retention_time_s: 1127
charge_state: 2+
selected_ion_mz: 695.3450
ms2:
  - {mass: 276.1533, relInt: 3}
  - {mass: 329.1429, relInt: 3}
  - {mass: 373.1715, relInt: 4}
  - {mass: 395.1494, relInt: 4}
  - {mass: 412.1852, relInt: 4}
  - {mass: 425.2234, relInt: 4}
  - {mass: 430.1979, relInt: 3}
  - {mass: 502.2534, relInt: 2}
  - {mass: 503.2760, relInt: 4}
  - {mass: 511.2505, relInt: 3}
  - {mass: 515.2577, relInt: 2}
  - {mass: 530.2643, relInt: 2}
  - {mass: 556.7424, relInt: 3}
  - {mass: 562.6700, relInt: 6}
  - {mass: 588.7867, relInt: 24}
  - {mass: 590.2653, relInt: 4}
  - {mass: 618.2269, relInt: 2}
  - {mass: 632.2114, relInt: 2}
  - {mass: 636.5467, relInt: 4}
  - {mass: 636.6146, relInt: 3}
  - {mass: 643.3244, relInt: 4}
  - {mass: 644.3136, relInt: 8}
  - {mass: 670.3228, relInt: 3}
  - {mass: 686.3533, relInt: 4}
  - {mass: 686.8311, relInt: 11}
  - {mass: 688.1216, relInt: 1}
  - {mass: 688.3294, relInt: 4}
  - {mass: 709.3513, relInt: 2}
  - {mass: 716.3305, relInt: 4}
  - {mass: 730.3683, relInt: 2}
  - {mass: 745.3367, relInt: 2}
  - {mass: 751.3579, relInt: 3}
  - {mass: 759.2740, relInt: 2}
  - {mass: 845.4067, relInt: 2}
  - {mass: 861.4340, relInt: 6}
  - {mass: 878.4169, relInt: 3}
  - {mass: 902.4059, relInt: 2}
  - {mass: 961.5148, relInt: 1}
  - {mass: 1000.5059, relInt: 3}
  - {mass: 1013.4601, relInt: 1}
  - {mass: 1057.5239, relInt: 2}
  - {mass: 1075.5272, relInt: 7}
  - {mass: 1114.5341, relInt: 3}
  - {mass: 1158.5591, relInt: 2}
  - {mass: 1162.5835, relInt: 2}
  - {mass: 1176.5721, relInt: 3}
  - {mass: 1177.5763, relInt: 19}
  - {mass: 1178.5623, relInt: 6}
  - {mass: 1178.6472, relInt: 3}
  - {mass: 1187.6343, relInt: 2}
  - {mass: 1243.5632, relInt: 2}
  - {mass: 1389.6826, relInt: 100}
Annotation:
y2: 276.1533
y3-NH3: 373.1715
b4-H2O: 412.1852
b4: 430.1979
y4: 503.2760
b5-H2O: 511.2505
y10^2: 588.7867
parent-H2O^2: 686.3533
parent-NH3^2: 686.8311
y7: 861.4340
b9: 1000.5059
y9-H2O: 1057.5239
y9: 1075.5272
b10: 1114.5341
y10-H2O: 1158.5591
y10: 1176.5721
b11: 1243.5632
parent: 1389.6826
Matches:
#1 NVTDVDDKINQ[+0.9840]K | 99%
Theoretical neutral mass: 1388.6783 Da
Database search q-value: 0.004
From protein: Cysteine--tRNA ligase (cysS, B8GZS3)
Location: 69-80
Taxon: Caulobacter vibrioides
Order taken from the database: N1-V2, D6-K8

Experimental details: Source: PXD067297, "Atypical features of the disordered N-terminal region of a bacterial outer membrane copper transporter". Taxonomy: Caulobacter vibrioides NA1000. Digest: trypsin. Measured on timsTOF Pro.